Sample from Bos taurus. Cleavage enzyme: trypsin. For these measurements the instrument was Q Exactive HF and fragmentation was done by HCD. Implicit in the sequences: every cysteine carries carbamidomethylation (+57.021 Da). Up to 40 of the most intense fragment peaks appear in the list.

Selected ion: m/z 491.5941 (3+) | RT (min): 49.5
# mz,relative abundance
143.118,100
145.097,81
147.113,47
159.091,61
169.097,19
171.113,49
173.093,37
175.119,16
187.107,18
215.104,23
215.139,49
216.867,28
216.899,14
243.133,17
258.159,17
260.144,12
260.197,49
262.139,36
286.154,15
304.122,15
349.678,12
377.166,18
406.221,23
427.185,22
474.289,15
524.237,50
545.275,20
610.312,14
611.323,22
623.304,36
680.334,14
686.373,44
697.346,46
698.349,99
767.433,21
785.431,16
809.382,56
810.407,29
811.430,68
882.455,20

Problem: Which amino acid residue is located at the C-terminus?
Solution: K, lysine.

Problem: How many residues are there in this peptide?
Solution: 13 amino acid residues.

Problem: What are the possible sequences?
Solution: IEGEMKVPDVDIK
Confidence: secure

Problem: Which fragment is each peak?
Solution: y1 147.11, a2 215.14, b2 243.13, y2 260.20, y5-H2O++ 286.15, y4 474.29, y12++ 680.33, y6 686.37, y7-H2O 767.43, y7 785.43